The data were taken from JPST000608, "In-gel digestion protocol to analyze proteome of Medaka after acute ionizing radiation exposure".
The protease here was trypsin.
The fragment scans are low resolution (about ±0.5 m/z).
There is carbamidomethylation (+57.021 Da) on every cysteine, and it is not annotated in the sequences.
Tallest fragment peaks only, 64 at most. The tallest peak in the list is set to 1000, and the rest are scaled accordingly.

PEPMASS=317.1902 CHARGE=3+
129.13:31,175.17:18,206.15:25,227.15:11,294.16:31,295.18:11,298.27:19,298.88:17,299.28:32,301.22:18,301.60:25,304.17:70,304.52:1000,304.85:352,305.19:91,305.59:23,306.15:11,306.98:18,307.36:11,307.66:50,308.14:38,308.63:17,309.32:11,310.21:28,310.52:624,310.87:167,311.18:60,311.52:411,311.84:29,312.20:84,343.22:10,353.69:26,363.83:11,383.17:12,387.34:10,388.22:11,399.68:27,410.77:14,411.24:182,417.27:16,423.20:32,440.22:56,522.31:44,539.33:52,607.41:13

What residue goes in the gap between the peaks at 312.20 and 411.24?
Spacing 99.04 -> valine (V), residue mass 99.07.

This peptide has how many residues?
The peptide is 8 residues long.

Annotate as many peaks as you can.
y2 = 312.20; y3 = 411.24; y3++ = 206.15; y5++ = 304.52; y6++ = 353.69; b4 = 440.22; b5 = 539.33; y2-H2O = 294.16; b4-NH3 = 423.20; b5-NH3 = 522.31; b6-H2O++ = 310.87

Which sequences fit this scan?
KDVPVVHR (99%)

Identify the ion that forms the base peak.
Ion: y5++. m/z: 304.52. Corresponds to the last 5 residues (PVVHR), charge 2+.

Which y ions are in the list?
y2, y3, y5 and y6.

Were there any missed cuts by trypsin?
missed=1; after K1.

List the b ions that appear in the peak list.
b4 and b5.